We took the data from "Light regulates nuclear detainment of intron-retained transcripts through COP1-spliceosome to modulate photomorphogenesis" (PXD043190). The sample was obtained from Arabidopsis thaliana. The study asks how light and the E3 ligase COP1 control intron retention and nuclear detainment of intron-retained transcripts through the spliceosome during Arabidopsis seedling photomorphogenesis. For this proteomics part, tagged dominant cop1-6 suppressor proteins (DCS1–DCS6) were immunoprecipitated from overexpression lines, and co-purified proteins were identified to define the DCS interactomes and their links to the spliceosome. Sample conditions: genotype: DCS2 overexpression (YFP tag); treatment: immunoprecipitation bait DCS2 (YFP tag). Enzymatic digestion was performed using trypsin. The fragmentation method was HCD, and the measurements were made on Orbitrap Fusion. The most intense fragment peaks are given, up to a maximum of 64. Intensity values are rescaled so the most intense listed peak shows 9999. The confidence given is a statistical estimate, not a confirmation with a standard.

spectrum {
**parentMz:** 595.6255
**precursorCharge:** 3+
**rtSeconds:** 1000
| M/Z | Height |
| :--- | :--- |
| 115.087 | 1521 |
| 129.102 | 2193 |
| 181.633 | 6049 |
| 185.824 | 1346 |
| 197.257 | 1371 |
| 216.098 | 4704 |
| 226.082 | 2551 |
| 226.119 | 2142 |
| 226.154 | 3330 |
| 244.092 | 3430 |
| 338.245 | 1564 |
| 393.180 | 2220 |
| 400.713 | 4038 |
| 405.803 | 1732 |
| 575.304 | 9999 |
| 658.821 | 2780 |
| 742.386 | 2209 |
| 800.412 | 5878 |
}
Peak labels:
* 575.304 = y5
* 800.412 = y7
* 400.713 = y7^2
* 658.821 = y13^2
* 244.092 = b2
* 129.102 = y1-H2O
* 226.082 = b2-H2O
* 226.119 = b4-H2O^2
* 216.098 = a2
* 226.154 = int(PK)
Sequence: NEPKPASSSSPQPTETK - 0.90
Chemical formula: C74H121N21O30
Intensity explained: 70%
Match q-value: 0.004
Order not fixed by the main ion series: N1-E2, P3-K4, P5-S10, P11-Q12, P13-K17